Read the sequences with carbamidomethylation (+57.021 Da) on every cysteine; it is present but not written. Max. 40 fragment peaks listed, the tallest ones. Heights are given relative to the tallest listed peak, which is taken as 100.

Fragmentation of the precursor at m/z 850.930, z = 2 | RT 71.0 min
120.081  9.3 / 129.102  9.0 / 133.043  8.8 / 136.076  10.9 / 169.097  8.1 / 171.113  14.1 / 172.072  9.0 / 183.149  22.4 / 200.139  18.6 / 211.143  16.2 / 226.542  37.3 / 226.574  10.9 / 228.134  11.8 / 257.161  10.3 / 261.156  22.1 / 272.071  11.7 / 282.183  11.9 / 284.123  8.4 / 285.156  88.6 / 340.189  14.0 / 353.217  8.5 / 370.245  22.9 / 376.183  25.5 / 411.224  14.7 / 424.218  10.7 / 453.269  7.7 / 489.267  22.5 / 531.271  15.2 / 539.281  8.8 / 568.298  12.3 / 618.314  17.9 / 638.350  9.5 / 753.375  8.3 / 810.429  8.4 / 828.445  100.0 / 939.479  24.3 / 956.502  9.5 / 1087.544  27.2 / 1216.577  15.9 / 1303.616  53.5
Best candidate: IGNISEMQPLEIDGGK
Confidence: 99%
Other contenders: none
Calculated mass: 1699.8451 Da | Explained intensity: 72% | Bonds covered: 11 of 15 | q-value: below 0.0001 | Protein: Cupin domain-containing protein (Ferpe_1251, H9UCU3) | Species: Fervidobacterium pennivorans
Fragment matches: y3 at 261.156, y4 at 376.183, y5 at 489.267, y6 at 618.314, y8 at 828.445, y9 at 956.502, y10 at 1087.544, y11 at 1216.577, y12 at 1303.616, b2 at 171.113, b3 at 285.156, y1-H2O at 129.102, y8-H2O at 810.429, y9-NH3 at 939.479, a3 at 257.161, internal GN at 172.072, internal PL-CO at 183.149, internal NI-CO at 200.139, internal PL at 211.143, internal NI at 228.134, internal PLE at 340.189, internal PLEI at 453.269, internal PLEID at 568.298

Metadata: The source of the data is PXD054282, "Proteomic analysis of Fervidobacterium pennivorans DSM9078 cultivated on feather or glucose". Source species: Fervidobacterium pennivorans DSM 9078. Sample details: strain: DSM 9078; genome: CP003260. The digesting enzyme was trypsin. Acquisition was done on Orbitrap Exploris 480.